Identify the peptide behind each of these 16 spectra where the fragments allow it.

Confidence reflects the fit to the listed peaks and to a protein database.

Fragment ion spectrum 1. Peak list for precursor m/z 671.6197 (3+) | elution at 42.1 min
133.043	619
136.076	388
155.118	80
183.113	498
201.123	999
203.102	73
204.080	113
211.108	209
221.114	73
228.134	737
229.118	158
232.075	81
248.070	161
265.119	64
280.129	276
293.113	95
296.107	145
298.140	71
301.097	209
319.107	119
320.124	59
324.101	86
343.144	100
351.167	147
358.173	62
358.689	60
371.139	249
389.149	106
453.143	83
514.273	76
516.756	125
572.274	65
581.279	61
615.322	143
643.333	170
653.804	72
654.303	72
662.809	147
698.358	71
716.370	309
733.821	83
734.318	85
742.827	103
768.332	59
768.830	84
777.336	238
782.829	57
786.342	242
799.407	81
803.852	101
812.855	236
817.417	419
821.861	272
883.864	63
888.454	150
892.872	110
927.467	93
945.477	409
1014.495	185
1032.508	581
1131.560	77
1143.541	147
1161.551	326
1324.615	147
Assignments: 221.114 = y2; 358.173 = y3; 514.273 = y4; 615.322 = y5; 716.370 = y6; 358.689 = y6++; 817.417 = y7; 888.454 = y8; 945.477 = y9; 1032.508 = y10; 516.756 = y10++; 1161.551 = y11; 581.279 = y11++; 1324.615 = y12; 662.809 = y12++; 742.827 = y13++; 777.336 = y14++; 812.855 = y15++; 892.872 = y16++; 229.118 = b2; 389.149 = b3; 203.102 = y2-H2O; 698.358 = y6-H2O; 799.407 = y7-H2O; 927.467 = y9-H2O; 1014.495 = y10-H2O; 1143.541 = y11-H2O; 572.274 = y11-H2O++; 653.804 = y12-H2O++; 654.303 = y12-NH3++; 733.821 = y13-H2O++; 734.318 = y13-NH3++; 768.332 = y14-H2O++; 768.830 = y14-NH3++; 803.852 = y15-H2O++; 883.864 = y16-H2O++; 211.108 = b2-H2O; 371.139 = b3-H2O; 201.123 = a2; 204.080 = C[Carbamidomethyl]A-CO internal; 232.075 = C[Carbamidomethyl]A internal; 265.119 = YE-CO internal; 293.113 = YE internal; 296.107 = C[Carbamidomethyl]Y-CO internal; 301.097 = C[Carbamidomethyl]AS[Dehydrated] internal; 324.101 = C[Carbamidomethyl]Y internal; 453.143 = C[Carbamidomethyl]YE internal; 133.043 = C(cam) immonium; 136.076 = Y immonium
Putative IDs:
1) DLC[Carbamidomethyl]AS[Dehydrated]C[Carbamidomethyl]YESGATTTRHTT 80%
2) another sequence or form 20%

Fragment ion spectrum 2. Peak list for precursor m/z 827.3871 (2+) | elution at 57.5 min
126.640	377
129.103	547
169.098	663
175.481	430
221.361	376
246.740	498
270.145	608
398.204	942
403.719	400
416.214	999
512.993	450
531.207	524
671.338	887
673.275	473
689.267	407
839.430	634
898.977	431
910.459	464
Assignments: 416.214 = y5; 671.338 = y8; 839.430 = y10; 910.459 = y11; 531.207 = b6; 673.275 = b8; 398.204 = y5-H2O; 169.098 = AP internal; 270.145 = TPA internal
Putative IDs:
1) SGGEEAAAAAPAPGTPATGA 90%
Modified residues: none | Precursor error: -2.7 ppm

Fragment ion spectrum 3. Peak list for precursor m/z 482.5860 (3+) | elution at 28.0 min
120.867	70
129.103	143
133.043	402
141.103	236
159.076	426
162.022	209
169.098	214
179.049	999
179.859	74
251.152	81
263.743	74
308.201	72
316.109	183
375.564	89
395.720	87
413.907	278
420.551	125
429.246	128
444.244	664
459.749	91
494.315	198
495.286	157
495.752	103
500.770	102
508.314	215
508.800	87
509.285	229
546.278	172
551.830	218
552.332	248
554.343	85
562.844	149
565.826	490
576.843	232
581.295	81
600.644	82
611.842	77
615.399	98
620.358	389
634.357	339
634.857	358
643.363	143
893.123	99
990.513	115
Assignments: 179.049 = y1; 316.109 = y2; 444.244 = y10+++; 395.720 = b6++; 459.749 = b7++; 509.285 = b8++; 565.826 = b9++; 634.357 = b10++; 500.770 = b8-NH3++; 133.043 = C(cam) immonium; 634.857 = b10++ iso1
Putative IDs:
1) DKRAYRQVLHC[Carbamidomethyl] 99%
Modified residues: carbamidomethylation on C11 | Precursor error: +0.3 ppm

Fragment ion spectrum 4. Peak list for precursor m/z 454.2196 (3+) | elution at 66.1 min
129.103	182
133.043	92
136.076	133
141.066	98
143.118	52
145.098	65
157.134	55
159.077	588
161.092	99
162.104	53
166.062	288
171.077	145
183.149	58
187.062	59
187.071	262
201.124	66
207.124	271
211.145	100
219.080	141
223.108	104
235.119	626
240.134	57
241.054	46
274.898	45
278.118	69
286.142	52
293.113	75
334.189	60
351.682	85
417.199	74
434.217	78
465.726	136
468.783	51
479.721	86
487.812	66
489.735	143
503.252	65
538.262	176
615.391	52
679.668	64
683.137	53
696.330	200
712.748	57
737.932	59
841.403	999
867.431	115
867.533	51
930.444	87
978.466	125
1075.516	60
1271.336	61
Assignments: 278.118 = y2; 841.403 = y6; 978.466 = y7; 489.735 = y7++; 1075.516 = y8; 538.262 = y8++; 187.071 = b2; 286.142 = b3; 159.077 = a2; 334.189 = VPH internal; 133.043 = C(cam) immonium; 136.076 = Y immonium
Putative IDs:
1) DAVPHPRFYC[Carbamidomethyl]V 99%
Modified residues: carbamidomethylation on C10 | Precursor error: -1.8 ppm

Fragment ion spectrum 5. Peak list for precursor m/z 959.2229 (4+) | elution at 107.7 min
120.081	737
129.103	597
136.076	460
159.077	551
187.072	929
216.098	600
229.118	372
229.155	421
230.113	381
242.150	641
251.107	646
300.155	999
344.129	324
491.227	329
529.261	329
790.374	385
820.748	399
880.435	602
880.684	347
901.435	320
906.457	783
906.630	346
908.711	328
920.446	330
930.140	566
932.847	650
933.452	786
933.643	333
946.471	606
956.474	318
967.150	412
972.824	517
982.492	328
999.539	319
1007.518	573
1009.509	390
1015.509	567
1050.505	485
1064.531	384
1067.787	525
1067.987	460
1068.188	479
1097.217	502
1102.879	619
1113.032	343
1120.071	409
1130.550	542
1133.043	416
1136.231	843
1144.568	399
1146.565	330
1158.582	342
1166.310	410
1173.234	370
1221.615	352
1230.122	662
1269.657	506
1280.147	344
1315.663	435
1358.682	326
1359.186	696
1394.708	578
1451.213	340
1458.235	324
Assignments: 251.107 = y2; 906.457 = y8; 1007.518 = y9; 1144.568 = y10; 1230.122 = y23++; 1358.682 = y26++; 1458.235 = y28++; 187.072 = b2; 300.155 = b3; 529.261 = b5; 790.374 = b7; 1009.509 = b29+++; 1221.615 = y23-NH3++; 159.077 = a2; 230.113 = ASA internal; 491.227 = QTNF internal; 120.081 = F immonium; 1359.186 = y26++ iso1
Putative IDs:
1) DAIQTNFQQASAVGSSSRAQQALSELHTVEKAVEMT picked at isotope +1 45%
2) DAIQTNFQQASAVGSSSRAQ[Deamidated]QALSELHTVEKAVEMT 15%
3) DAIQTNFQQASAVGSSSRAQQ[Deamidated]ALSELHTVEKAVEMT 15%
4) another sequence or form 25%

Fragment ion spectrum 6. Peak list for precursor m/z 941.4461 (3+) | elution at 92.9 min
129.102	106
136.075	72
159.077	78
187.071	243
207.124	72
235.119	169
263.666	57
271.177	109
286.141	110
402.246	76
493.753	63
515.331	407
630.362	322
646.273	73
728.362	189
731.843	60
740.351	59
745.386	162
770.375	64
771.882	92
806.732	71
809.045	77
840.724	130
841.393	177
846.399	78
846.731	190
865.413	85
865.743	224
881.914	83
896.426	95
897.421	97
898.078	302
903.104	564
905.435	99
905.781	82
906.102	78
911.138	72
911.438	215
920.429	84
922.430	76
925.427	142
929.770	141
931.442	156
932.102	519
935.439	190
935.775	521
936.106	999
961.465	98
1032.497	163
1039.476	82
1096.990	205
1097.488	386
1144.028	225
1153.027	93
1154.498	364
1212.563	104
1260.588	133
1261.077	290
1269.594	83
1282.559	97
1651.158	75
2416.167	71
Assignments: 402.246 = y3; 515.331 = y4; 630.362 = y5; 745.386 = y6; 961.465 = y8; 1032.497 = y9; 846.399 = y21+++; 903.104 = y23+++; 187.071 = b2; 286.141 = b3; 728.362 = b12++; 771.882 = b13++; 931.442 = b16++; 1039.476 = b18++; 1096.990 = b19++; 1154.498 = b20++; 271.177 = y2-NH3; 731.843 = y13-H2O++; 1260.588 = y21-NH3++; 922.430 = b16-H2O++; 159.077 = a2; 935.439 = precursor-H2O+++; 935.775 = precursor-NH3+++; 136.075 = Y immonium; 846.731 = y21+++ iso1; 936.106 = precursor-NH3+++ iso1; 1097.488 = b19++ iso1
Putative IDs:
1) DAVPHPRFYC[Carbamidomethyl]VLSPEASEDDLNRL and a sodium ion in place of a proton (+21.982 Da), position not fixed by the fragments 40%
2) another sequence or form 60%

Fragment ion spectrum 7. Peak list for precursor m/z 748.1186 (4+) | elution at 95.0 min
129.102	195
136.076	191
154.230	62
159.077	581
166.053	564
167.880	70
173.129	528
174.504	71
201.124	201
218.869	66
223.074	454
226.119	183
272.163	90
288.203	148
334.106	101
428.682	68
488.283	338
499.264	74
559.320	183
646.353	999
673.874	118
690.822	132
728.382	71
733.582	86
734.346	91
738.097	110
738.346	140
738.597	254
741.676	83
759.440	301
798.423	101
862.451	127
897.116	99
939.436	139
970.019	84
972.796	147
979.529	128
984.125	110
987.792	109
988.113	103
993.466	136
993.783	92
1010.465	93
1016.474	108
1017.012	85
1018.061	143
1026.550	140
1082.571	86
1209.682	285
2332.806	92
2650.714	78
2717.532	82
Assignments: 166.053 = y1; 223.074 = y2; 201.124 = b2; 272.163 = b3; 499.264 = b9++; 1209.682 = b11; 673.874 = b12++; 862.451 = b15++; 970.019 = b17++; 1026.550 = b18++; 159.077 = y2-CH4SO; 334.106 = y3-H2O; 979.529 = b9-H2O; 1018.061 = b18-NH3++; 173.129 = a2
Putative IDs:
1) SIAIMRPNNLVHFTESKLPQMETEGM[Oxidation] 90%
Modified residues: oxidation on M26 | Precursor error: -1.8 ppm

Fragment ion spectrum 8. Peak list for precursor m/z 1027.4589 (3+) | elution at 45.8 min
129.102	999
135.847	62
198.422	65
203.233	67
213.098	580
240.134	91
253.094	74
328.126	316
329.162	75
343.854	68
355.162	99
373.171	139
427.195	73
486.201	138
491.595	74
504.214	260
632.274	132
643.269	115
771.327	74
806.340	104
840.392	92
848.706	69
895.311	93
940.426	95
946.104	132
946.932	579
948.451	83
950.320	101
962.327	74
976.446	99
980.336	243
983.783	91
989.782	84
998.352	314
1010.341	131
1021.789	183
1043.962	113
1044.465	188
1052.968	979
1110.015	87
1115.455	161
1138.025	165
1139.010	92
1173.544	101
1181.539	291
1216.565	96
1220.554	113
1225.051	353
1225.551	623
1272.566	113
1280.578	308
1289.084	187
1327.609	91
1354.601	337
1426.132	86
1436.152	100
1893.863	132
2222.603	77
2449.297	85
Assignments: 213.098 = y2; 328.126 = y3; 427.195 = y4; 643.269 = y6; 771.327 = y7; 1115.455 = y10; 946.932 = y17++; 1052.968 = y19++; 1138.025 = y21++; 1181.539 = y22++; 1225.051 = y23++; 1289.084 = y24++; 1354.601 = y25++; 946.104 = y26+++; 373.171 = b3; 504.214 = b4; 632.274 = b5; 806.340 = b7; 976.446 = b9; 1327.609 = b24++; 1043.962 = y19-H2O++; 1044.465 = y19-NH3++; 1280.578 = y24-NH3++; 355.162 = b3-H2O; 486.201 = b4-H2O; 1426.132 = b26-NH3++; 948.451 = a9; 1021.789 = precursor-NH3+++; 253.094 = DH internal; 1225.551 = y23++ iso1
Putative IDs:
1) DEKMQSSGIPN[Deamidated]GGHIRQESQEQSEVDHG 90%
Modified residues: deamidation on N11 | Precursor error: +0.4 ppm

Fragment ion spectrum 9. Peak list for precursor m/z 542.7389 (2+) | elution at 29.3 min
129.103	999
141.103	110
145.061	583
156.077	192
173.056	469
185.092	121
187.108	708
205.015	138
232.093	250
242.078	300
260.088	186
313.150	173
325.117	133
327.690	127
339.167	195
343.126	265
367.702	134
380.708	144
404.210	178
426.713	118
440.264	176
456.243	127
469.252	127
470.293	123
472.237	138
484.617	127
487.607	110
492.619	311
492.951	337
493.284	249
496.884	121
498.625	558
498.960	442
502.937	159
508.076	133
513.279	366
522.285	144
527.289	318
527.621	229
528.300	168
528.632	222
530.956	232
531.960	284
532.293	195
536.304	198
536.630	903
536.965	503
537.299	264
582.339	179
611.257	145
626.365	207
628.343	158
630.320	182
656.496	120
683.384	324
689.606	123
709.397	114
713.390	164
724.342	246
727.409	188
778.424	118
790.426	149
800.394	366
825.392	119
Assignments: 187.108 = y2; 611.257 = y5; 724.342 = y6; 825.392 = y7; 173.056 = b2; 260.088 = b3; 630.320 = b6; 513.279 = y5-H3PO4; 626.365 = y6-H3PO4; 727.409 = y7-H3PO4; 242.078 = b3-H2O; 343.126 = b4-H2O; 800.394 = b8-H3PO4; 145.061 = a2; 232.093 = a3
Putative IDs:
1) DGSTLRTS[Phospho]PA 95%
Modified residues: phosphorylation on S8 | Precursor error: +3.2 ppm | Protein match: Protein purity of essence (LOC113494523, A0A7E5VK81) | Residues: 2913-2922

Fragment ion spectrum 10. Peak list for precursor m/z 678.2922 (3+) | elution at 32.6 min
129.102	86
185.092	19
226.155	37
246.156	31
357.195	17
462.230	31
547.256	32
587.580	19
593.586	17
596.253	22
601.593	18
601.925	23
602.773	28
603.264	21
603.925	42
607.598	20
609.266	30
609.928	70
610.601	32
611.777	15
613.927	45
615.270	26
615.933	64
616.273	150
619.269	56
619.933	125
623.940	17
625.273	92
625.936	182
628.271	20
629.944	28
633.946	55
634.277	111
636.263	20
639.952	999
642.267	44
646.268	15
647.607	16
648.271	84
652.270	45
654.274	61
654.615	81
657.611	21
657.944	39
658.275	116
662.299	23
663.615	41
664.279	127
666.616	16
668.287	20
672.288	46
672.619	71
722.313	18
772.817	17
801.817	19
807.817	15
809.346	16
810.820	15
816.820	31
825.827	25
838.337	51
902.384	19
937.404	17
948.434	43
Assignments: 246.156 = y2; 462.230 = y4; 722.313 = y6; 809.346 = y7; 937.404 = y8; 547.256 = y9++; 611.777 = y10++; 662.299 = y11++; 607.598 = y15+++; 639.952 = y16+++; 602.773 = y10-H2O++; 603.264 = y10-NH3++; 772.817 = y13-NH3++; 838.337 = y14-NH3++; 902.384 = y15-NH3++; 185.092 = a2; 672.288 = precursor-H2O+++; 672.619 = precursor-NH3+++
Putative IDs:
1) DPKMSETERQSMESERA, carrying a sodium ion in place of a proton (+21.982 Da) at an undetermined site 40%
2) another sequence or form 60%

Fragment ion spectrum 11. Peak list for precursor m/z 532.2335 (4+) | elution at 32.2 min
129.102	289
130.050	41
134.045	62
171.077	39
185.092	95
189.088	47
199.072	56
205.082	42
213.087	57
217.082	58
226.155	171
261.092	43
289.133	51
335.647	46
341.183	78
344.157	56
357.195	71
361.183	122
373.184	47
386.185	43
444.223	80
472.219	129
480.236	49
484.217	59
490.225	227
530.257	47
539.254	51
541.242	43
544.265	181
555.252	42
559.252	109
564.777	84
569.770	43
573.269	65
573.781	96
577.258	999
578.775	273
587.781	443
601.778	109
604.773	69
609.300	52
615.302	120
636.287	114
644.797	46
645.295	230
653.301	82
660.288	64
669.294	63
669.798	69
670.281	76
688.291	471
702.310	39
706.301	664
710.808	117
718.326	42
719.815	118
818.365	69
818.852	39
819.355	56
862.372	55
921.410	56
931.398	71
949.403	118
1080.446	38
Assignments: 134.045 = y1; 205.082 = y2; 361.183 = y3; 490.225 = y4; 577.258 = y5; 289.133 = y5++; 706.301 = y6; 604.773 = y10++; 669.294 = y11++; 719.815 = y12++; 213.087 = b2; 341.183 = b3; 472.219 = b4; 559.252 = b5; 688.291 = b6; 601.778 = b10++; 645.295 = b11++; 710.808 = b12++; 818.852 = b14++; 344.157 = y3-NH3; 660.288 = y11-H2O++; 541.242 = b5-H2O; 670.281 = b6-H2O; 335.647 = b6-H2O++; 636.287 = b11-H2O++; 185.092 = a2; 189.088 = SE-CO internal; 199.072 = SE-H2O internal; 217.082 = SE internal; 226.155 = PK internal; 261.092 = ME internal; 357.195 = PKM internal; 373.184 = SER internal; 444.223 = SERA internal; 573.269 = PKMSE internal; 669.798 = y11++ iso1; 819.355 = b14++ iso1
Putative IDs:
1) DPKMSETERQSMESERAD 99%
Modified residues: none | Precursor error: -0.1 ppm

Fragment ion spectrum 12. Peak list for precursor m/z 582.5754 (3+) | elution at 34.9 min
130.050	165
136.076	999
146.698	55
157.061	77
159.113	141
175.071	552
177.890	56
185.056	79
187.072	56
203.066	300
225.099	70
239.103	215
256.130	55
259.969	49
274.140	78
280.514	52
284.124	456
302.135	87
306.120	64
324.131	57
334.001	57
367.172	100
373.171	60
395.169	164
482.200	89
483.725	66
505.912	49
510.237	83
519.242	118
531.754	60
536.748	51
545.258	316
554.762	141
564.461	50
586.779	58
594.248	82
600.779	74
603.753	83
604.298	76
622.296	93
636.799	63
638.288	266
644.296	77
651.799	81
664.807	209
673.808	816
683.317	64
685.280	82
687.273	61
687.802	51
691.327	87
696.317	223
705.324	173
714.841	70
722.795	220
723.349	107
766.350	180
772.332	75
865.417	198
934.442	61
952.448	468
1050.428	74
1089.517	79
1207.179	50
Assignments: 239.103 = y2; 482.200 = y9++; 1050.428 = y10; 594.248 = y11++; 687.273 = y13++; 722.795 = y14++; 772.332 = y15++; 203.066 = b2; 302.135 = b3; 373.171 = b4; 622.296 = y6-H3PO4; 766.350 = y8-H3PO4; 865.417 = y9-H3PO4; 952.448 = y10-H3PO4; 1089.517 = y11-H3PO4; 545.258 = y11-H3PO4++; 638.288 = y13-H3PO4++; 673.808 = y14-H3PO4++; 723.349 = y15-H3PO4++; 185.056 = b2-H2O; 284.124 = b3-H2O; 705.324 = b15-H3PO4++; 175.071 = a2; 274.140 = a3; 187.072 = GE internal; 225.099 = HS internal; 306.120 = GEH-H2O internal; 324.131 = GEH internal; 395.169 = AGEH internal; 136.076 = Y immonium
Putative IDs:
1) DSVAGEHSVSGRSS[Phospho]AYG 45%
2) DSVAGEHSVSGRS[Phospho]SAYG 35%
3) DSVAGEHSVS[Phospho]GRSSAYG 15%
The peaks do not settle the modification site.

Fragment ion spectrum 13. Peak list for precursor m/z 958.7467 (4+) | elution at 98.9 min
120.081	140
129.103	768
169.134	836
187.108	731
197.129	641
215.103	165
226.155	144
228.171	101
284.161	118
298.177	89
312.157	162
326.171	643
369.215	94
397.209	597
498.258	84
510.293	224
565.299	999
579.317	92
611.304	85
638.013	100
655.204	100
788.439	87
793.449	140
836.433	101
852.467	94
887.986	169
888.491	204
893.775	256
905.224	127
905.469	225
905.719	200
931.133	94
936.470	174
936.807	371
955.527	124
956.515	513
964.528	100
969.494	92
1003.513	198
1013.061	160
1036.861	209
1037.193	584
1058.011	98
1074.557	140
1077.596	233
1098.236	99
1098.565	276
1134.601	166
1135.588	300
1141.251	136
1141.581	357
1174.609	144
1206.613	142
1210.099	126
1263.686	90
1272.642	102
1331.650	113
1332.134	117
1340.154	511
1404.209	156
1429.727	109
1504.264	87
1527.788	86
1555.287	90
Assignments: 565.299 = y5; 836.433 = y7; 964.528 = y8; 1263.686 = y10; 788.439 = y13++; 852.467 = y14++; 887.986 = y15++; 956.515 = y16++; 638.013 = y16+++; 1013.061 = y17++; 1134.601 = y19++; 1210.099 = y20++; 1340.154 = y22++; 893.775 = y22+++; 1404.209 = y23++; 936.470 = y23+++; 969.494 = y24+++; 1504.264 = y25++; 1036.861 = y26+++; 1074.557 = y27+++; 1098.236 = y28+++; 1141.251 = y29+++; 1206.613 = y31+++; 905.224 = y31++++; 215.103 = b2; 312.157 = b3; 611.304 = b6; 1331.650 = y22-NH3++; 187.108 = a2; 284.161 = a3; 169.134 = VP-CO internal; 197.129 = VP internal; 226.155 = KP internal; 228.171 = VK internal; 326.171 = PVE internal; 397.209 = PVEA internal; 510.293 = PVEAL internal; 655.204 = PYC[Trioxidation]NE internal; 888.491 = y15++ iso1; 905.469 = y31++++ iso1; 905.719 = y31++++ iso2; 936.807 = y23+++ iso1; 1037.193 = y26+++ iso1; 1098.565 = y28+++ iso1; 1141.581 = y29+++ iso1
Putative IDs:
1) DVPVEALTTVKPYC[Trioxidation]NEIHAQAQLWLKRDPKASY 90%
Modified residues: trioxidation on C14 | Precursor error: +7.2 ppm

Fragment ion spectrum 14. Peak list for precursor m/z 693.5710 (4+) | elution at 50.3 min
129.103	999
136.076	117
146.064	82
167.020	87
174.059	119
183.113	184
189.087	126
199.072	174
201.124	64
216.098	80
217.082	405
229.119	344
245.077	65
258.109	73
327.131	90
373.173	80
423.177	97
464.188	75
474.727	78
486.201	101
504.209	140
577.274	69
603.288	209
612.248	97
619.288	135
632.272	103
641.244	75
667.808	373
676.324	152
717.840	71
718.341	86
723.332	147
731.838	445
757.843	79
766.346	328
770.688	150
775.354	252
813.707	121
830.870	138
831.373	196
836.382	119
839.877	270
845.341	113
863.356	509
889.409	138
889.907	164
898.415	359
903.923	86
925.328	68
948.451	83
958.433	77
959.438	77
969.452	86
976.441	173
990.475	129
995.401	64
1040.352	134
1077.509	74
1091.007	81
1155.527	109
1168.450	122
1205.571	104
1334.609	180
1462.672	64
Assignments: 898.415 = y16++; 245.077 = b2; 373.173 = b3; 504.209 = b4; 632.272 = b5; 863.356 = b8; 976.441 = b9; 1091.007 = b20++; 1155.527 = b21++; 770.688 = b21+++; 229.119 = y2-H2O; 889.409 = y16-H2O++; 889.907 = y16-NH3++; 486.201 = b4-H2O; 845.341 = b8-H2O; 423.177 = b8-H2O++; 958.433 = b9-H2O; 217.082 = a2; 948.451 = a9; 327.131 = PN[Deamidated]GG internal; 464.188 = PN[Deamidated]GGH internal; 577.274 = PN[Deamidated]GGHI internal; 959.438 = b9-H2O iso1
Putative IDs:
1) DEKMQSSGIPN[Deamidated]GGHIRQESQEQSEV 80%
2) another sequence or form 20%

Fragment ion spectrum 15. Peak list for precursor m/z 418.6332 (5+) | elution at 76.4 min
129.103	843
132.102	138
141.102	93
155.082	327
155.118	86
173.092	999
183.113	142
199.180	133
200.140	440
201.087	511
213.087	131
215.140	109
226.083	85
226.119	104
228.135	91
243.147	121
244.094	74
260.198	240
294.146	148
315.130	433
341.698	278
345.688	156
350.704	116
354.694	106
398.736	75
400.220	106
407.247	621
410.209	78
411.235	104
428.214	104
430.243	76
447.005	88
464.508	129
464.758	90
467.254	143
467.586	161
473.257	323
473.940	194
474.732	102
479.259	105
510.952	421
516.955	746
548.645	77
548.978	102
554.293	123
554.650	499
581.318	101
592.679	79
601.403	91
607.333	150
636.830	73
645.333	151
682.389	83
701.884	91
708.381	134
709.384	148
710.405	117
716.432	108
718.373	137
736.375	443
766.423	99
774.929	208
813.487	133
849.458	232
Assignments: 132.102 = y1; 260.198 = y2; 601.403 = y5; 716.432 = y6; 813.487 = y7; 407.247 = y7++; 710.405 = y12++; 473.940 = y12+++; 774.929 = y13++; 516.955 = y13+++; 554.650 = y14+++; 201.087 = b2; 315.130 = b3; 428.214 = b4; 398.736 = y7-NH3++; 766.423 = y13-NH3++; 410.209 = b4-H2O; 173.092 = a2; 400.220 = a4; 200.140 = NL-CO internal; 213.087 = PD internal; 226.083 = EN-H2O internal; 228.135 = NL internal; 243.147 = NK internal; 244.094 = EN internal; 554.293 = PDVNK internal; 682.389 = PDVNKK internal
Putative IDs:
1) AENLLEALREHPDVNKKI 99%
Modified residues: none | Precursor error: -1.5 ppm

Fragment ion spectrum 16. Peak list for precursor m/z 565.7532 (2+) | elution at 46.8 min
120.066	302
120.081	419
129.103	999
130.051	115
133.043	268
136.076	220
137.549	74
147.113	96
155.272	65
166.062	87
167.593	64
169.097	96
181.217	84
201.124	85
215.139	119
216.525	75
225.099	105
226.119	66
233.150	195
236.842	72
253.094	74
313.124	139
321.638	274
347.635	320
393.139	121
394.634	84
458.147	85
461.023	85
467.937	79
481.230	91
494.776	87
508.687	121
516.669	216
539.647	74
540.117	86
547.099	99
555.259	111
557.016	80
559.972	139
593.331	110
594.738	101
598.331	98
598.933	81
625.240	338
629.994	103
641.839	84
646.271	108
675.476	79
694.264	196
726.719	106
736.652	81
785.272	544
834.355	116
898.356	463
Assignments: 120.066 = y1; 233.150 = y2; 253.094 = b2; 625.240 = b5; 313.124 = b5++; 785.272 = b6; 393.139 = b6++; 898.356 = b7; 215.139 = y2-H2O; 834.355 = b7-CH4SO; 225.099 = a2; 646.271 = PM[Oxidation]QC[Carbamidomethyl]I internal; 133.043 = C(cam) immonium
Putative IDs:
1) DHPM[Oxidation]QC[Carbamidomethyl]ILT 98%
Modified residues: oxidation on M4 and carbamidomethylation on C6 | Precursor error: +2.0 ppm

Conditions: Digestion was done with Asp-N. Measured on Orbitrap Exploris 480 (HCD).